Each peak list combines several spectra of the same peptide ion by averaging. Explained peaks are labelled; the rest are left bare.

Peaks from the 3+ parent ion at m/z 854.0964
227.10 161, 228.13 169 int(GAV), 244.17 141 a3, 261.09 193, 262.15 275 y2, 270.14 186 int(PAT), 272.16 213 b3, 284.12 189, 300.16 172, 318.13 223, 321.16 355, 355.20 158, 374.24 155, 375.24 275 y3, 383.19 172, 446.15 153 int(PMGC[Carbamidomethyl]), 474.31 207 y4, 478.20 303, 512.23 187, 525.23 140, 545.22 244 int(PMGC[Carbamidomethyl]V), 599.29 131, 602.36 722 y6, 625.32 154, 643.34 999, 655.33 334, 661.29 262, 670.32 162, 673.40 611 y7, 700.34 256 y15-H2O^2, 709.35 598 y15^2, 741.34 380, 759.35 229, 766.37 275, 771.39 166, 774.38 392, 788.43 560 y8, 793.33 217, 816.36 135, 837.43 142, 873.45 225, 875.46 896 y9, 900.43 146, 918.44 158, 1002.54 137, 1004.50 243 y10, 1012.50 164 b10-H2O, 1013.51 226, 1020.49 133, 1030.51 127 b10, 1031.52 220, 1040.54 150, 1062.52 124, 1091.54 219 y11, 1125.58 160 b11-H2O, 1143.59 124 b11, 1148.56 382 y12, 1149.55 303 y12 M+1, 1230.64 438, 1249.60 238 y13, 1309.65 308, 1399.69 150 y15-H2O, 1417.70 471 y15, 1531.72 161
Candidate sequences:
#1 SAIPMGC[Carbamidomethyl]VLTLPATGSESN[Deamidated]AGAVISR 99%
Calculated mass: 2559.2673 Da
Backbone bonds with an ion: 14 of 25
Species: Escherichia coli
Order taken from the database: S1-I3, P4-T10, P12-A13, G21-A22, S25-R26

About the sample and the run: Source species: Escherichia coli. Peptide fragmentation: HCD.